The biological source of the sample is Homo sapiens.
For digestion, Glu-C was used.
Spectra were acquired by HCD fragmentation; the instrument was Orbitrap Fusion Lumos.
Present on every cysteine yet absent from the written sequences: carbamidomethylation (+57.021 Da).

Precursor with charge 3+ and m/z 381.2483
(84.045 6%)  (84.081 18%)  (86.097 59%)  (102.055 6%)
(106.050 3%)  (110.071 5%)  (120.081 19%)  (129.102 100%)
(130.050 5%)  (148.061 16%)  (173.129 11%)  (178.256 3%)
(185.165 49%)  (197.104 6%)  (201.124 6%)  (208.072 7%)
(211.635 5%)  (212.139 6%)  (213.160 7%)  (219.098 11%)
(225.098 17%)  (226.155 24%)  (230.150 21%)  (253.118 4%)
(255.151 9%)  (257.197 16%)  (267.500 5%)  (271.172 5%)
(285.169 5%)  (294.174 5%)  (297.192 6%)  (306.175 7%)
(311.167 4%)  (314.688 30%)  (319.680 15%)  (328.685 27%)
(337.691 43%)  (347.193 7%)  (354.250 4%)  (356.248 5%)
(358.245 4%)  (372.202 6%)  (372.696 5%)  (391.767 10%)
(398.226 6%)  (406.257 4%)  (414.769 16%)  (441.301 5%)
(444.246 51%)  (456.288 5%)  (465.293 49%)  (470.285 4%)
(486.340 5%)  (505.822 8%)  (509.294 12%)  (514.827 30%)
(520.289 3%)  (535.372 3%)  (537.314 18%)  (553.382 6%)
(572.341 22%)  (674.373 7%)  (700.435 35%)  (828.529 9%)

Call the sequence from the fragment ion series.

The uncharged mass of the precursor at m/z 381.2483 (3+) is 1140.723 Da.

The y ladder begins at 19.018 (water plus a proton) and is read from the C-terminus:
y1 148.061: +129.043 = E
y2 219.098: +71.037 = A
y3 347.193: +128.095 = K
y4 444.246: +97.053 = P
y5 572.341: +128.095 = K
y6 700.435: +128.094 = K
y7 828.529: +128.094 = K
Gap from the last y ion to MH+: 313.20 = a gap (residues unknown)

From these steps alone: {313.20}KKKPKAE.

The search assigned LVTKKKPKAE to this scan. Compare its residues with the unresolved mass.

LVT accounts for the 313.20 gap (calc. 313.200).
The peptide's calculated mass is 1140.723 Da.

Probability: 99%
Interpreted peaks: y1 (148.061) | y2 (219.098) | y3 (347.193) | y4 (444.246) | y5 (572.341) | y6 (700.435) | y7 (828.529) | y7²⁺ (414.769) | y8²⁺ (465.293) | y9²⁺ (514.827) | b2 (213.160) | y1-H2O (130.050) | y7-NH3²⁺ (406.257) | y8-H2O²⁺ (456.288) | y9-H2O²⁺ (505.822) | a2 (185.165) | VT-CO internal (173.129) | VT internal (201.124) | TK-H2O internal (212.139) | KP internal (226.155) | TK internal (230.150) | KK internal (257.197) | PKA internal (297.192) | KKP internal (354.250) | TKK internal (358.245) | TKKK internal (486.340) | Imm-E-H2O (84.045) | Imm-K-NH3 (84.081) | Imm-L/I (86.097) | Imm-E (102.055)